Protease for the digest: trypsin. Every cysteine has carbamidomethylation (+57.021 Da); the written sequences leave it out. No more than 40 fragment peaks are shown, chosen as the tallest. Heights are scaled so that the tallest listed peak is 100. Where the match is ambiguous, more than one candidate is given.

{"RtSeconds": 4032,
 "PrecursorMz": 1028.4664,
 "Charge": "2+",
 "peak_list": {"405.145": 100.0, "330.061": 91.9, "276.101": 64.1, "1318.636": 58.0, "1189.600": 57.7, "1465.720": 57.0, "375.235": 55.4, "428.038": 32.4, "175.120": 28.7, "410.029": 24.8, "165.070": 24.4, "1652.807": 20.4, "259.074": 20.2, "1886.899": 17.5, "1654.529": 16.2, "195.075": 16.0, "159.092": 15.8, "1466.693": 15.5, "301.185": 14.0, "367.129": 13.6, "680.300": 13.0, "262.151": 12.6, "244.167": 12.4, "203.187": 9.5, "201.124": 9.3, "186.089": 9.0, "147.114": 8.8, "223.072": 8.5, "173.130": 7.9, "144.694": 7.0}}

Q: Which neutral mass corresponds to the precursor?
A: The value is 2054.918 Da, the product of (m/z − 1.00728) and 2.

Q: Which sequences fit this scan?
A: M(ox)QEWFESGLQQWDISR (0.99)

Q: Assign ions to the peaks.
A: b(3) at 405.145, b(2) at 276.101, y(11) at 1318.636, y(10) at 1189.600, y(12) at 1465.720, y(3) at 375.235, y(1) at 175.120, b(2)-NH3 at 259.074, imm(W) at 159.092, y(2) at 262.151, int IS at 201.124, int IS-CO at 173.130

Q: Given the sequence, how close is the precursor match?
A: The error is +1.3 ppm, given a calculated m/z of 1028.4651.

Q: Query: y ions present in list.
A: y1, y2, y3, y10, y11 and y12.

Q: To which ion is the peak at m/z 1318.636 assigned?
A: The peak at m/z 1318.636 is assigned to y(11), which represents the last 11 residues (ESGLQQWDISR), charge 1+.